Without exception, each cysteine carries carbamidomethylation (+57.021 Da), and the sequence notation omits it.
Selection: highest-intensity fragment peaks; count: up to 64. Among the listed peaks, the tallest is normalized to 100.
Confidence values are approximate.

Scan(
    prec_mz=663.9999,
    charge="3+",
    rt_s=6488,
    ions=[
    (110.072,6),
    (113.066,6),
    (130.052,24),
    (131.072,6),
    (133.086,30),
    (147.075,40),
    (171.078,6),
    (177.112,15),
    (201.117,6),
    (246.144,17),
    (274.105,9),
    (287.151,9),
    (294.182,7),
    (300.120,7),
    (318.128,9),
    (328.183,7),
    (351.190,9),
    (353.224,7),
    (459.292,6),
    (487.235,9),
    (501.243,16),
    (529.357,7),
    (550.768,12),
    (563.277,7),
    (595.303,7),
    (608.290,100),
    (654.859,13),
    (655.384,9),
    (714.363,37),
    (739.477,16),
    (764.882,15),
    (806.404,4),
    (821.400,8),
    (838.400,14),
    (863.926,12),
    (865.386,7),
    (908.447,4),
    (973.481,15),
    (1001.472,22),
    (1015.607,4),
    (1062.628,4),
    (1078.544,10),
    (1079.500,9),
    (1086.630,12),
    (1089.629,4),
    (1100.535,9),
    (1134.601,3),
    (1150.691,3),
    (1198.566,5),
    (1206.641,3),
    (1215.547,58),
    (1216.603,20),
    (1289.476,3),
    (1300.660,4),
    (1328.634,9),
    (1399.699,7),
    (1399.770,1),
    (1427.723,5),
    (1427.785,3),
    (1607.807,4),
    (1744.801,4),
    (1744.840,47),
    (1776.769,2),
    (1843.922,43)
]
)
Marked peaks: 608.29 is b10 2+, 1215.55 is b10, 1744.84 is b15, 1843.92 is b16, 147.08 is y1, 714.36 is b12 2+, 130.05 is y1-NH3, 1001.47 is b8, 246.14 is y2, 501.24 is b8 2+, 764.88 is b13 2+, 973.48 is a8, 838.40 is b7, 550.77 is b9 2+, 863.93 is b15-H2O 2+, 1100.54 is b9, 1328.63 is b11, 318.13 is int TTD, 351.19 is b3, 821.40 is b7-NH3, 300.12 is int TTD-H2O, 328.18 is int VDL, 563.28 is y5, 595.30 is b5, 110.07 is immonium H, 1427.72 is b12, 1198.57 is b10-NH3, 806.40 is b14-H2O 2+, 1300.66 is a11
Peptide call: HGRPFWGYVDLVTTDVQ, 99%
Theoretical neutral mass: 1988.9745 Da | Matched intensity: 68% | Backbone bonds with an ion: 11 of 16 | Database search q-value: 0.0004 | Neutral mass: 1988.978 Da | Termini: one end was not made by the enzyme

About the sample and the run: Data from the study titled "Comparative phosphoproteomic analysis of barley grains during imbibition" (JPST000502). The proteins had been digested by trypsin. The instrument in this experiment was TripleTOF 5600.